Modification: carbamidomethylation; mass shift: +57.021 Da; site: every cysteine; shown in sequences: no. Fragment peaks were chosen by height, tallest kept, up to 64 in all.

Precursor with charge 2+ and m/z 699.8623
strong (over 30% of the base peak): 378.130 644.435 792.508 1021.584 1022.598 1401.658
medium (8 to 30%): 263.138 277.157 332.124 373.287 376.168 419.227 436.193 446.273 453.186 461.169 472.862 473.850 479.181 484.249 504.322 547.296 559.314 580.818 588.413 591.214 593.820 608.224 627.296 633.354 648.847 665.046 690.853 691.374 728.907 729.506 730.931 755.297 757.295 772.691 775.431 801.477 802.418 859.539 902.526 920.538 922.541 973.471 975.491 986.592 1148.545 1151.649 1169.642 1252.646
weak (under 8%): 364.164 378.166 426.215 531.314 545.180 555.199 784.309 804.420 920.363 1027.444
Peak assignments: [(373.287, "y3 +LLK"), (644.435, "y5 +GK[hydroxyisobutyryl]"), (920.538, "y7 +EF"), (1021.584, "y8 +T"), (378.130, "b3 +DDF"), (479.181, "b4 +T"), (608.224, "b5 +E"), (755.297, "b6 +F"), (902.526, "y7-H2O"), (1151.649, "y9-NH3"), (633.354, "y10-H2O(2+)"), (461.169, "b4-H2O"), (690.853, "prec-H2O(2+)"), (378.166, "internal FTE")]
Interpretation: DDFTEFGK[hydroxyisobutyryl]LLK [85%]; or something unlisted [15%]
Mods: hydroxyisobutyrylation on K8; Monoisotopic mass: 1397.7078 Da; Precursor error: +1.6 ppm; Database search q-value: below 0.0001; Residues whose order the peaks leave open: D1-F3, G7-K8, L9-K11

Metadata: Taxon: Mus musculus. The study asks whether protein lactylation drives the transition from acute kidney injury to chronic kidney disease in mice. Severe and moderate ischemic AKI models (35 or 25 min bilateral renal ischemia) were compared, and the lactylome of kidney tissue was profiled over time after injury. Sample conditions: material: kidney. Proteolysis was carried out with trypsin. MS/MS acquired on timsTOF Pro. The peak lists were processed by MaxQuant, which moves fragments of known charge to their 1+ m/z.